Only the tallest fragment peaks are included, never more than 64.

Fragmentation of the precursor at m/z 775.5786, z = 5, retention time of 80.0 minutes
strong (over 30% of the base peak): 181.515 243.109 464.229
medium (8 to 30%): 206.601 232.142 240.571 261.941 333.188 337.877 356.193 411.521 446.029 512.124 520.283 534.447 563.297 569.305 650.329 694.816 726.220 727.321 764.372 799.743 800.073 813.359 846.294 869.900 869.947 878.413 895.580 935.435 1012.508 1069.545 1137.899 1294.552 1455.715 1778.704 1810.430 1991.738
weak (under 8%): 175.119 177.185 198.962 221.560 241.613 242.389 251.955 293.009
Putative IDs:
1. NQLAAALQEVATLNAERDDILM[Oxidation]ALEDGGGGGGGSVMTGR - fairly confident
Modified residues: oxidation on M22; Chemical formula: C158H265N49O60S2; Calculated monoisotopic mass: 3872.8633 Da; Intensity explained: 39%; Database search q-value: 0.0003; Protein: Uncharacterized protein (CHLRE_06g272350v5, A0A2K3DNE6); Protein positions: 367-405; Protein's organism: Chlamydomonas reinhardtii; Stretches of unproven order: N1-Q2, L7-D19, I20-G28
Annotation: 175.119 -> y1, 232.142 -> y2, 333.188 -> y3, 464.229 -> y4, 563.297 -> y5, 650.329 -> y6, 764.372 -> y8, 878.413 -> y10, 935.435 -> y11, 243.109 -> b2, 356.193 -> b3, 569.305 -> b6, 1012.508 -> b19++, 694.816 -> y16-H2O++

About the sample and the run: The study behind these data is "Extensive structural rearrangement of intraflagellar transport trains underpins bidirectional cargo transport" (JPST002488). Sample source (organism): Chlamydomonas reinhardtii. Deciliated cilia cross-linked in situ with 1 mM DSSO, acetone precipitated, reduced, alkylated, digested with trypsin/LysC, C18 desalted, fractionated by Superdex 30 size exclusion chromatography; Orbitrap Eclipse LC-MS with FAIMS at several compensation voltages. Sample conditions: strain: CC-4422 (dhc1b-3, mt+); genotype: dhc1b-3 temperature-sensitive dynein-2 heavy chain mutant; material: cilia; treatment: 34 °C for 10 hours, in situ DSSO cross-linking; medium: Tris-acetate-phosphate (TAP); extract: DSSO cross-linked peptides, size exclusion chromatography fraction; fraction: SEC B2. Protease used: trypsin. Run on Orbitrap Eclipse.